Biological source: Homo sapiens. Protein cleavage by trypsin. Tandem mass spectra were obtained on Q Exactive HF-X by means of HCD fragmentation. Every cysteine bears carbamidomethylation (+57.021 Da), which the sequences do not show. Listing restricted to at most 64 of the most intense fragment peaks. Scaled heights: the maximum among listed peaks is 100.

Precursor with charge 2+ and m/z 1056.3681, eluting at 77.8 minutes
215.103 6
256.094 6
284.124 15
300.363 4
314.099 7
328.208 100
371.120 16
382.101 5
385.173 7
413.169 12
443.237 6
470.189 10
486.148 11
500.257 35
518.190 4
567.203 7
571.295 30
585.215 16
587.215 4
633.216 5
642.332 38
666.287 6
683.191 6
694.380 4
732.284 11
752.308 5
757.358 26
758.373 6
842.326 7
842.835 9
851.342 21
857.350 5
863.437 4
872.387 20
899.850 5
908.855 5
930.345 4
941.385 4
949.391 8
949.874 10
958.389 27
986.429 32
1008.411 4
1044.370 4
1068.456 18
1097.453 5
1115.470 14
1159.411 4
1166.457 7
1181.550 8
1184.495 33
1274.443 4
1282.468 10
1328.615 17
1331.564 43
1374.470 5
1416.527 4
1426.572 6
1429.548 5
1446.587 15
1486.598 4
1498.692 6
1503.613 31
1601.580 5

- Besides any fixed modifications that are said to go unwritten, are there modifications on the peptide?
  Yes. To report: phosphorylation on S3, phosphorylation on S8 and a heavy SILAC label on R18.

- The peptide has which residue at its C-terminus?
  Arginine, symbol R.

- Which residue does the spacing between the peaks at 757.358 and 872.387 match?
  The distance between the peaks is 115.029, which fits the residue mass of aspartate (D), 115.027.

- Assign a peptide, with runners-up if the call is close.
  VDS[+79.9663]EGDFS[+79.9663]ENDDAAGDFR[+6.0201], 99%

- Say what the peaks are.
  {"y(2)": 328.208, "y(3)": 443.237, "y(4)": 500.257, "y(5)": 571.295, "y(6)": 642.332, "y(7)": 757.358, "y(8)": 872.387, "y(9)": 986.429, "y(10)": 1115.470, "y(11)": 1282.468, "y(12)": 1429.548, "y(14)": 1601.580, "b(2)": 215.103, "b(3)": 382.101, "b(6)": 683.191, "y(10)-H2O": 1097.453, "y(11)-H3PO4": 1184.495, "y(12)-H3PO4": 1331.564, "y(12)-H3PO4^2+": 666.287, "y(13)-H3PO4": 1446.587, "y(14)-H3PO4": 1503.613, "y(14)-H3PO4^2+": 752.308, "b(3)-H3PO4": 284.124, "b(4)-H3PO4": 413.169, "b(5)-H3PO4": 470.189, "b(6)-H3PO4": 585.215, "b(7)-H3PO4": 732.284}

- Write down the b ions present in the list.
  b2, b3 and b6.